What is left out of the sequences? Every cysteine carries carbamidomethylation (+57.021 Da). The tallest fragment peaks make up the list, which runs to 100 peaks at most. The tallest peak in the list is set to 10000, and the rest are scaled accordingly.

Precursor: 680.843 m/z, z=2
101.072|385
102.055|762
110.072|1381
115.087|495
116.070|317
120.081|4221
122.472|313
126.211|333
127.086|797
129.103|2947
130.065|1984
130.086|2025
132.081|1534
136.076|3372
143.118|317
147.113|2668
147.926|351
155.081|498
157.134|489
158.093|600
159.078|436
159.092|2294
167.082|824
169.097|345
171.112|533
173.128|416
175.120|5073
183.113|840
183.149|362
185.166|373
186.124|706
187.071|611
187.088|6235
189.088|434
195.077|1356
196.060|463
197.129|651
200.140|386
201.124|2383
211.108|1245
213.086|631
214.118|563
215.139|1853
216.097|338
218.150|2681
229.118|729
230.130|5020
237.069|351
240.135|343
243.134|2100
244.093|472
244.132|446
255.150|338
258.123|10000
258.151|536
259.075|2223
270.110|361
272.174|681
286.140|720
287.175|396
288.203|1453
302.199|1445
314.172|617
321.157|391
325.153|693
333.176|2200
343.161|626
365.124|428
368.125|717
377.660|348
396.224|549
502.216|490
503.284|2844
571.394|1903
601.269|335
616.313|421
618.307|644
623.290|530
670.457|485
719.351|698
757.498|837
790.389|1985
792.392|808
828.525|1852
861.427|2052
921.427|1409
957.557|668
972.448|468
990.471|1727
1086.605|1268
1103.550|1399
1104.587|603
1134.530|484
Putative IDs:
1. AWIEAATDGLDAK (confidence 0.99)
Modifications: none
Molecular formula: C60H93N15O21
Calculated mass: 1359.6670 Da
Share of listed intensity explained: 40%
Bonds covered: 10 of 12
Protein: Alanine--tRNA ligase (PHATRDRAFT_47999, B7G5M3)
Position in protein: 915-927
Species: Phaeodactylum tricornutum
Precursor neutral mass: 1359.671 Da
Identified fragments: {"102.055": "Imm-E", "129.103": "y1-H2O", "130.086": "y1-NH3", "147.113": "y1", "159.092": "Imm-W", "200.140": "y2-H2O", "201.124": "y2-NH3", "218.150": "y2", "230.130": "a2", "258.123": "b2", "286.140": "DGL internal", "314.172": "IEA internal", "333.176": "y3", "503.284": "y5", "618.307": "y6", "719.351": "y7", "790.389": "y8", "861.427": "y9", "972.448": "y10-H2O", "990.471": "y10", "1103.550": "y11"}

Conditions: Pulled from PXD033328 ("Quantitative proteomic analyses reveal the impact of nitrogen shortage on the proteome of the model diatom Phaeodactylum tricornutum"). The sample was obtained from Phaeodactylum tricornutum. Conditions of this sample: strain: Pt1 CCMP2561; material: cells; time: 7 days. Protease: trypsin. Note that the data were acquired on Q Exactive HF with HCD fragmentation.